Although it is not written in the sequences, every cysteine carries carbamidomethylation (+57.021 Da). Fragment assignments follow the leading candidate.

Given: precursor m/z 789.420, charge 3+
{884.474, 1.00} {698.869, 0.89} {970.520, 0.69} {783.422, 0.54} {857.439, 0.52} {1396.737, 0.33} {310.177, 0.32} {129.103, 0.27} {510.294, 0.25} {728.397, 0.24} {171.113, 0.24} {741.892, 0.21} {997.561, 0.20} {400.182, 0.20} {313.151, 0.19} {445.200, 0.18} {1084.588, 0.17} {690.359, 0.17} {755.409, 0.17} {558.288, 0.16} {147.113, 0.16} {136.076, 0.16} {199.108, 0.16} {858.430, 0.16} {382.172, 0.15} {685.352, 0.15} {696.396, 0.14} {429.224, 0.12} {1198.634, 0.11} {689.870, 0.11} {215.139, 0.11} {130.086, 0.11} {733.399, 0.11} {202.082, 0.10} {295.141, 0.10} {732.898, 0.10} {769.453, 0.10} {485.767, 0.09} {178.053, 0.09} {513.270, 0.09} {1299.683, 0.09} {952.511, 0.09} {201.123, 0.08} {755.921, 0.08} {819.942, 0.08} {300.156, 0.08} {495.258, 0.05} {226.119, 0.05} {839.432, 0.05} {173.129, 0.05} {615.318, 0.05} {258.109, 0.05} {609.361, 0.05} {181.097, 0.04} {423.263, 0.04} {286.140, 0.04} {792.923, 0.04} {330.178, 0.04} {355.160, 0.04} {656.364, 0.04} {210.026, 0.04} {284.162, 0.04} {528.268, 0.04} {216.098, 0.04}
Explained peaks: y1 +K 147.11 | y2 +Y 310.18 | y3 +L 423.26 | y4 +S 510.29 | y5 +V 609.36 | y6 +S 696.40 | y7 +S 783.42 | y8 +T 884.47 | y9 +I 997.56 | y10 +S 1084.59 | y11 +N 1198.63 | y12 +T 1299.68 | y13 +P 1396.74 | y13++ 698.87 | y14++ +I 755.41 | y15++ +E 819.94 | b2 +SN 202.08 | b3 +K 330.18 | b4 +D 445.20 | b5 +L 558.29 | b6 +G 615.32 | b7 +L 728.40 | b8 +E 857.44 | b8++ 429.22 | b9 +I 970.52 | b9++ 485.77 | b13++ 685.35 | b14++ +I 741.89 | y1-H2O 129.10 | y1-NH3 130.09 | y13-H2O++ 689.87 | y13-NH3++ 690.36 | b3-NH3 313.15 | b8-H2O 839.43 | b9-H2O 952.51 | b14-H2O++ 732.90 | int. LG 171.11 | int. SI-CO 173.13 | int. PT-H2O 181.10 | int. PT 199.11 | int. SI 201.12 | int. IT 215.14 | int. TN 216.10 | int. DLG 286.14 | int. GLE 300.16 | int. PTNS 400.18 | int. PTNSI 513.27 | Imm-Y 136.08 | b14-H2O++ iso1 733.40
Call: SNKDLGLEIPTNSITSSVSLYK
Confidence: near certain, 99%
Molecular formula: C103H172N26O37; Explained intensity: 90%; Bond coverage: 20 of 21; Species: Dictyostelium discoideum

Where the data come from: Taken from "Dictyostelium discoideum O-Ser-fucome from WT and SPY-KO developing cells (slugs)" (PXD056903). Species: Dictyostelium discoideum. Recorded for this sample: strain: AX3; genotype: wild type; treatment: immunoprecipitation with anti-O-Ser-fucose antibody; extract: anti-FOS immunoprecipitate. For digestion, trypsin was used. How were the spectra acquired? On Q Exactive Plus, using HCD.